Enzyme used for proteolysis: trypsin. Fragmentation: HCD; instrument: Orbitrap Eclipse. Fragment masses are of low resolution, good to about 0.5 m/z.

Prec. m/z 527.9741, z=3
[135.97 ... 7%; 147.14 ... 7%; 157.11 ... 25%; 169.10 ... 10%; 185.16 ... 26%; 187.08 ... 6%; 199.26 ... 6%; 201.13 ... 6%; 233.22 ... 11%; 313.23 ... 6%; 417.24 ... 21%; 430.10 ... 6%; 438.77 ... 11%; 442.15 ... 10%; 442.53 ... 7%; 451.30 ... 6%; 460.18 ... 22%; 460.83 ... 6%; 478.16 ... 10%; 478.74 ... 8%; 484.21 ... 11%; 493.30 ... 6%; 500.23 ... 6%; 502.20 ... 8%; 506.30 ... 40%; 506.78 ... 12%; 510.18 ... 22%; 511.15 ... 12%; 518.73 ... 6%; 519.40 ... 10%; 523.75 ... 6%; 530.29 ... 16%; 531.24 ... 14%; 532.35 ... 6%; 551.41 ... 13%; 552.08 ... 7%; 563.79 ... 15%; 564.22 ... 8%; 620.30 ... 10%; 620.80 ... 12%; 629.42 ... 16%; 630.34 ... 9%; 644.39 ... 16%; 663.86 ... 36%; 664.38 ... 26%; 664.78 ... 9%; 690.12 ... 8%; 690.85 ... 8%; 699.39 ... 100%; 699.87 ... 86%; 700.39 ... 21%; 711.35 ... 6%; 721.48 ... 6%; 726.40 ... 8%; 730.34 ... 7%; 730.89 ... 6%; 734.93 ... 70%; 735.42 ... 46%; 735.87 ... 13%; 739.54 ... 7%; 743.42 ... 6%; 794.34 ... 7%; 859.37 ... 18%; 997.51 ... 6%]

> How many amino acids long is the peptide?
Number of residues: 15.

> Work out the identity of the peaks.
442.15 -> y(7)++ | 478.16 -> y(8)++ | 506.30 -> y(9)++ | 563.79 -> y(10)++ | 620.80 -> y(11)++ | 663.86 -> y(12)++ | 699.87 -> y(13)++ | 734.93 -> y(14)++ | 185.16 -> b(2)+ | 478.74 -> b(10)++ | 157.11 -> a(2)+ or y(1)-H2O+

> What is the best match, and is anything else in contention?
LAASLDGARTPLLQR, probability 0.99

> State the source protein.
Laminin subunit alpha-5 (LAMA5, O15230), residues 2457 to 2471.